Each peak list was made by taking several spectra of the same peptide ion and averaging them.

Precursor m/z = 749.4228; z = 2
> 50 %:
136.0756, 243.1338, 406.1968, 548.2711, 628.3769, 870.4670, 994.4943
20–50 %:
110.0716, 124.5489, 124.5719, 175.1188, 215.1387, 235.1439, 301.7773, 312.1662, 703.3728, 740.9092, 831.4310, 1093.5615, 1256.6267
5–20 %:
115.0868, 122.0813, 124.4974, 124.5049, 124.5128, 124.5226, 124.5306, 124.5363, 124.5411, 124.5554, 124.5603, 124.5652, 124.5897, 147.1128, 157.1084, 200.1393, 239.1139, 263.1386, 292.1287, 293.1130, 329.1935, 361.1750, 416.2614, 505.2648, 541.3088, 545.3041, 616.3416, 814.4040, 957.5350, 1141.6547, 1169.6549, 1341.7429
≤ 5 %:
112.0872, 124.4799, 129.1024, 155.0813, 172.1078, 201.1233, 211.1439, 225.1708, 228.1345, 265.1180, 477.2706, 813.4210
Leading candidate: RLAAETIDVSLPGR
Estimated probability: 0.90
PTMs: none; Calculated monoisotopic mass: 1496.8311 Da; Backbone bonds with an ion: 5 of 13; Protein match: Phenylalanine--tRNA ligase alpha subunit (pheS, P08312); Position in protein: 86-99; Organism: Escherichia coli; Residues the ladder does not order: L2-E5, T6-D8, V9-L11, P12-G13
Peak assignments: 628.3769 -> y6, 870.4670 -> b8, 312.1662 -> y3-NH3, 175.1188 -> y1, 740.9092 -> prec-NH3++, 329.1935 -> y3, 1169.6549 -> b11, 157.1084 -> y1-H2O, 1141.6547 -> a11, 957.5350 -> y9, 1341.7429 -> y13, 541.3088 -> b5, 112.0872 -> Imm-R-NH3

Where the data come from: Organism of origin: Escherichia coli. Acquired with HCD fragmentation.